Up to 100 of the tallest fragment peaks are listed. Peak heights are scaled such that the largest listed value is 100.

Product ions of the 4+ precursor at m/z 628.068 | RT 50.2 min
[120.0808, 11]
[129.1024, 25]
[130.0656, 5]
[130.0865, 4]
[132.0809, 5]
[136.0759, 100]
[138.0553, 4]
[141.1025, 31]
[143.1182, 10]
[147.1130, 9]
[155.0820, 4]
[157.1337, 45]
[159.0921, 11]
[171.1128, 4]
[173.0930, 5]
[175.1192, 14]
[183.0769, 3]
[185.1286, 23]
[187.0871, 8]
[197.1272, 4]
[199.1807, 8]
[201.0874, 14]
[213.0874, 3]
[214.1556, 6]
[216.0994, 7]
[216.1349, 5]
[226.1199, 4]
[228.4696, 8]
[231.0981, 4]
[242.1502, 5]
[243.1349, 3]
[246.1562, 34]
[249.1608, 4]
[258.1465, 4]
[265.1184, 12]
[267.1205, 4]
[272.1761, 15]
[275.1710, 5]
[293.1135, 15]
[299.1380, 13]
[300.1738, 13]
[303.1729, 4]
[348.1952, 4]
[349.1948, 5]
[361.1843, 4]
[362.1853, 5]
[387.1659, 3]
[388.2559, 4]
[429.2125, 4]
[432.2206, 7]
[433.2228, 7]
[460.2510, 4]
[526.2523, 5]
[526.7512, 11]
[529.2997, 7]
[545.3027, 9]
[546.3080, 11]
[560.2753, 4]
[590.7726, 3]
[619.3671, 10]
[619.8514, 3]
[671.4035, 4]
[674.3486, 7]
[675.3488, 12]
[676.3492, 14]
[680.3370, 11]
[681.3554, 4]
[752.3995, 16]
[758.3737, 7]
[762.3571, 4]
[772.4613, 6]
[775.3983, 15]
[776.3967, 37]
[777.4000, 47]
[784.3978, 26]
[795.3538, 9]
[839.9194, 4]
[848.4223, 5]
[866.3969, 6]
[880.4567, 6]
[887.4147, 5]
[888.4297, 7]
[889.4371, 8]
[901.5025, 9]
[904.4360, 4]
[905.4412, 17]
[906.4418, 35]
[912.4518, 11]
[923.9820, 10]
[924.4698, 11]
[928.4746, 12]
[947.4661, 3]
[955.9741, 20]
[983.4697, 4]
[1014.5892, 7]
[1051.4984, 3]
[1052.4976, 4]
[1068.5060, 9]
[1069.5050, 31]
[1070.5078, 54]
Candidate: LWEAVSGAQPVGREEVEHM[+15.9949]IQK
Estimated confidence: 0.90
Molecular formula: C109H173N31O35S | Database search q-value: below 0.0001 | Taxon: Homo sapiens | Observed mass: 2508.243 Da
Peak assignments: 784.40 (y13^2), 129.10 (y1-H2O), 955.97 (y17^2), 752.40 (y13-CH4SO^2), 775.40 (y13-H2O^2), 272.18 (a2), 676.35 (b13^2), 300.17 (b2), 924.47 (b9-H2O), 912.45 (y16^2), 159.09 (immonium W), 147.11 (y1), 880.46 (y16-CH4SO^2), 848.42 (y14^2), 275.17 (y2), 1052.50 (b19-H2O^2), 130.09 (y1-NH3), 429.21 (b3), 388.26 (y3), 258.15 (y2-NH3), 839.92 (y14-NH3^2), 947.47 (y17-NH3^2)

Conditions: Organism(s): Homo sapiens. Recorded for this sample: strain: HEK-293T; material: nuclear extract; extract: mNeonGreen-Trap immunoprecipitation. Proteolysis: trypsin. Setup: Orbitrap Exploris 480, HCD.